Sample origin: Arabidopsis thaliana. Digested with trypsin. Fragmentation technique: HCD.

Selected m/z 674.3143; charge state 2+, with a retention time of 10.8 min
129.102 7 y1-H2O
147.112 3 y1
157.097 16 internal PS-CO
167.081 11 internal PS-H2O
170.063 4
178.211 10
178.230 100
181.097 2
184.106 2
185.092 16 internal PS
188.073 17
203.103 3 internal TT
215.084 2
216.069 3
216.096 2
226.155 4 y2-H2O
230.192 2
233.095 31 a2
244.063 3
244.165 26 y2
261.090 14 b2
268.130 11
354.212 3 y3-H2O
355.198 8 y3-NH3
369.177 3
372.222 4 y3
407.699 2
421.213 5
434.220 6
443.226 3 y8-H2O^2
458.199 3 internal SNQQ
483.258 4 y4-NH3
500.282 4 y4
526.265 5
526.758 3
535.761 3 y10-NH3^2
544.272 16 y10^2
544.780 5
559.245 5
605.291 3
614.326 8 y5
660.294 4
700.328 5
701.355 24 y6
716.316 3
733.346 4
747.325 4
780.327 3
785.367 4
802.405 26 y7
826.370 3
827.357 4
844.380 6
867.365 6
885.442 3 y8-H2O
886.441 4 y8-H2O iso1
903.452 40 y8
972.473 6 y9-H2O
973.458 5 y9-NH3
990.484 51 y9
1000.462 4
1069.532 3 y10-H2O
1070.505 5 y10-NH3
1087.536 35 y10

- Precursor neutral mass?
  That works out to 1346.614 Da: (m/z − 1.00728) × 2.

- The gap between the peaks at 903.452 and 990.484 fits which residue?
  The difference is 87.032, which corresponds to serine (S), residue mass 87.032.

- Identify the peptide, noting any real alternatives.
  - MEPSTTSNQQPK (99%)